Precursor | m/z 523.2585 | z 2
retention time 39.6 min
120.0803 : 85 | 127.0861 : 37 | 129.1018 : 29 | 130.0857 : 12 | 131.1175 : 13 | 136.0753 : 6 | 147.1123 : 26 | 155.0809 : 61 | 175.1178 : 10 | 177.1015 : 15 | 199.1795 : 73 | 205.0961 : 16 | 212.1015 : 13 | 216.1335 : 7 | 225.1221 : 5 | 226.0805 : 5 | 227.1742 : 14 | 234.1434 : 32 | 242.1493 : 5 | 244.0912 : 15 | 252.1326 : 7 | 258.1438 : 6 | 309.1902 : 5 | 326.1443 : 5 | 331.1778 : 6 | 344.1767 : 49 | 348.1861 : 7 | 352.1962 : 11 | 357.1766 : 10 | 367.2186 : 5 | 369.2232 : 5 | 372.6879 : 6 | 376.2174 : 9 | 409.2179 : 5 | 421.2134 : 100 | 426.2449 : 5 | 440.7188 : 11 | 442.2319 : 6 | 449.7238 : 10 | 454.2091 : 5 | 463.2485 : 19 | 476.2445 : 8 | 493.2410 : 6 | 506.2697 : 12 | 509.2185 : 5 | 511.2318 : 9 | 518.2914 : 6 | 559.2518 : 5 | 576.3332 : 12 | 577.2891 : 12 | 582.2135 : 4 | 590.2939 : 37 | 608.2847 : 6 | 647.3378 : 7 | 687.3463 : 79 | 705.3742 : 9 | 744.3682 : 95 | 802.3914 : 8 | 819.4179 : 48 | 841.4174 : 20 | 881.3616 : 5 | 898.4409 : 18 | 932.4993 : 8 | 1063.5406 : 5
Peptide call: FGPGPPC(cam)VSK
ID confidence: 99%
PTMs: carbamidomethylation on C7
Molecular formula: C47H72N12O13S
Explained intensity: 66%
Bonds covered: 8 of 9
Species: Mus musculus
Matched peaks:
147.1123 y1+ +K
234.1434 y2+ +S
493.2410 y4+ +C(cam)V
590.2939 y5+ +P
687.3463 y6+ +P
344.1767 y6++
744.3682 y7+ +G
372.6879 y7++
841.4174 y8+ +P
421.2134 y8++
898.4409 y9+ +G
449.7238 y9++
205.0961 b2+ +FG
129.1018 y1-H2O+
130.0857 y1-NH3+
216.1335 y2-H2O+
440.7188 y9-H2O++
177.1015 a2+
127.0861 GP-CO internal
155.0809 GP internal
212.1015 GPG internal
252.1326 PGP internal
454.2091 PPC(cam)V internal
509.2185 PGPPC(cam) internal
608.2847 PGPPC(cam)V internal
120.0803 F immonium

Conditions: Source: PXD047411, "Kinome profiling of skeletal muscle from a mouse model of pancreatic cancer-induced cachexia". The biological source of the sample is Mus musculus. Recorded for this sample: strain: C57BL/6J; material: quadriceps muscle; extract: multiplexed kinase inhibitor bead enrichment. Cleaved with trypsin. Note that the data were acquired on Q Exactive HF with HCD fragmentation.